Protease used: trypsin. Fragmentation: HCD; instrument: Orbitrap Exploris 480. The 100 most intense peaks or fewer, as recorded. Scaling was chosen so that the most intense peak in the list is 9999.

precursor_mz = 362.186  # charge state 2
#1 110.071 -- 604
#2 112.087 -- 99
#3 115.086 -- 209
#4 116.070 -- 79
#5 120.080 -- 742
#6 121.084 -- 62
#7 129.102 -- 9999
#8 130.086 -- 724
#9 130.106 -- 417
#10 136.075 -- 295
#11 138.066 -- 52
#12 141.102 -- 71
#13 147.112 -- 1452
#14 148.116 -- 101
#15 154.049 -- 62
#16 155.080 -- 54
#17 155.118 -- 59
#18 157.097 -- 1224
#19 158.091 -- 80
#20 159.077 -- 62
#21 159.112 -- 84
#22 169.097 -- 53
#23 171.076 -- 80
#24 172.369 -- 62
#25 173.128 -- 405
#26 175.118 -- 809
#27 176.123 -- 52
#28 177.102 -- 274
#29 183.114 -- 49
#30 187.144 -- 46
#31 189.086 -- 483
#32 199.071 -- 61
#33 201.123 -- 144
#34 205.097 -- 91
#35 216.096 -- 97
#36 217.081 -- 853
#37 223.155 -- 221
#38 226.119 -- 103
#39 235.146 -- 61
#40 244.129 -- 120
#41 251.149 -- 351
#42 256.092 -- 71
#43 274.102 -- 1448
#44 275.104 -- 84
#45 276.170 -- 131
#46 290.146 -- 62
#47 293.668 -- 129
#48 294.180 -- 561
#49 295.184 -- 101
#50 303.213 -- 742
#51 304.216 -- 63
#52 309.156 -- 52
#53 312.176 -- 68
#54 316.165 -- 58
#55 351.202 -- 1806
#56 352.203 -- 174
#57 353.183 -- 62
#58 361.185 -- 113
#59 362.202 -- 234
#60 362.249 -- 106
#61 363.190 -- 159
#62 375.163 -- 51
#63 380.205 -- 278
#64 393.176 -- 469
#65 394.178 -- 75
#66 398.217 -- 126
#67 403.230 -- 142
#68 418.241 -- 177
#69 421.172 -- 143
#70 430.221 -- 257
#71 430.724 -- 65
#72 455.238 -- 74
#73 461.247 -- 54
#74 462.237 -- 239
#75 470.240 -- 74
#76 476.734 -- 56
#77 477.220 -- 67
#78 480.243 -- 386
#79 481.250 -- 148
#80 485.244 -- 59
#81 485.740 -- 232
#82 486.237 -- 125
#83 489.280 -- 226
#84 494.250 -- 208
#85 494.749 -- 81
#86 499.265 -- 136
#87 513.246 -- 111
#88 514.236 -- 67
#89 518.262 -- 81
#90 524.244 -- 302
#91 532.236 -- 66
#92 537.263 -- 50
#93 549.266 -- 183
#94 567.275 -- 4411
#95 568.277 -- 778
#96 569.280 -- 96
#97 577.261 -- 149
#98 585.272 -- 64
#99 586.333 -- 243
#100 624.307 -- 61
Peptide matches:
1. GVSEGFK [0.99]
Bonds covered: 5 of 6
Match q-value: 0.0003
Precursor neutral mass: 722.357 Da
Residues whose order the peaks leave open: G1-V2
Peaks accounted for:
m/z 120.08: imm. F
m/z 121.08: imm. F M+1
m/z 129.10: a(2)
m/z 130.09: y(1)-NH3
m/z 130.11: a(2) M+1
m/z 147.11: y(1)
m/z 148.12: y(1) M+1
m/z 157.10: b(2)
m/z 177.10: internal-GF-CO
m/z 189.09: internal-SE-CO
m/z 199.07: internal-SE-H2O
m/z 205.10: internal-GF
m/z 217.08: internal-SE
m/z 226.12: b(3)-H2O
m/z 244.13: b(3)
m/z 256.09: internal-SEG-H2O
m/z 274.10: internal-SEG
m/z 275.10: internal-SEG M+1
m/z 276.17: y(2)-H2O
m/z 294.18: y(2)
m/z 295.18: y(2) M+1
m/z 351.20: y(3)
m/z 352.20: y(3) M+1
m/z 353.18: precursor-H2O++
m/z 421.17: internal-SEGF
m/z 462.24: y(4)-H2O
m/z 480.24: y(4)
m/z 481.25: y(4) M+1
m/z 549.27: y(5)-H2O
m/z 567.28: y(5)
m/z 568.28: y(5) M+1
m/z 569.28: y(5) M+2
m/z 577.26: b(6)